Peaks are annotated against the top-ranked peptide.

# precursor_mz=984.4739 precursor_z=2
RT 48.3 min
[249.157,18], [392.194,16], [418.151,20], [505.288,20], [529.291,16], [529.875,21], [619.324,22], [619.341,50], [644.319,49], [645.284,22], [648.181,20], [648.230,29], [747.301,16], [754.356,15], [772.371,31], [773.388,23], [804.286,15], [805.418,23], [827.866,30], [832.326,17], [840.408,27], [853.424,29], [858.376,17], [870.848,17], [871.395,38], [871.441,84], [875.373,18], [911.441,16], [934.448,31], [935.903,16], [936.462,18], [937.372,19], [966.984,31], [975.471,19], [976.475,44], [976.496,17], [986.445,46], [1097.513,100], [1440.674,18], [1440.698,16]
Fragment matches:
m/z 505.288: y5
m/z 619.341: y6
m/z 805.418: y7
m/z 934.448: y8
m/z 1097.513: y9
m/z 827.866: y16²⁺
m/z 871.395: y17²⁺
m/z 529.291: b6
m/z 644.319: b7
m/z 772.371: b9
m/z 871.441: b10
m/z 754.356: b9-H2O
m/z 853.424: b10-H2O
m/z 975.471: precursor-H2O²⁺
Match: LISGGTDGAVYEWNLSTGK - confident, 99%
Modifications: none
Molecular formula: C87H134N22O30
Theoretical neutral mass: 1966.9636 Da
Share of listed intensity explained: 49%
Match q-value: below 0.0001
Observed mass: 1966.933 Da
Stretches of unproven order: G4-T6, G8-A9, L15-K19

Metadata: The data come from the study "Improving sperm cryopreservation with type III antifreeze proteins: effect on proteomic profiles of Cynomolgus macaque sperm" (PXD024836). Sample conditions: organism: Macaca fascicularis; material: sperm. enzyme=trypsin. The peptides were measured on timsTOF Pro.